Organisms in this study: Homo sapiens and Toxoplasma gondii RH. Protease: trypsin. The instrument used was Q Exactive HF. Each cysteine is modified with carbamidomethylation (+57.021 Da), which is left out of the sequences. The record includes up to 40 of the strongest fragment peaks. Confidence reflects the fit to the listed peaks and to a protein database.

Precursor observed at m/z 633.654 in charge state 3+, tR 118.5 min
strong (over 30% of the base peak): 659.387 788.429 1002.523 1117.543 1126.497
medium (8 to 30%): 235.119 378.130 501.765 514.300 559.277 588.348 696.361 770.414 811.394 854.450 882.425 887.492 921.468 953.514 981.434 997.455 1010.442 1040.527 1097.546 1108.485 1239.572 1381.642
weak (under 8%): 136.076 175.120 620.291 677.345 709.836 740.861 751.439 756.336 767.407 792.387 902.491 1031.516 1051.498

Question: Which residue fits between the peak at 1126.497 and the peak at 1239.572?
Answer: A gap of 113.075 fits leucine or isoleucine (L/I), residue mass 113.084.

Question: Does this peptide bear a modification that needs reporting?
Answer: No, there is none to report.

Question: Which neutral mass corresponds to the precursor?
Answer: It is 1897.940 Da, since (m/z − 1.00728) × 3 gives that value.

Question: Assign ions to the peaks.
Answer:
- y5, 696.361
- y6, 811.394
- y7, 882.425
- y8, 997.455
- y9, 1126.497
- y10, 1239.572
- y10++, 620.291
- y12, 1381.642
- y13++, 740.861
- b9, 902.491
- y9-H2O, 1108.485
- Imm-Y, 136.076

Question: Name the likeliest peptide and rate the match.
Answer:
#1 AALYVAAIEDADYKEEK, very strong

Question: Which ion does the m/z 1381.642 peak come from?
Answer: The signal at m/z 1381.642 is annotated y12: the last 12 residues (AAIEDADYKEEK), charge 1+.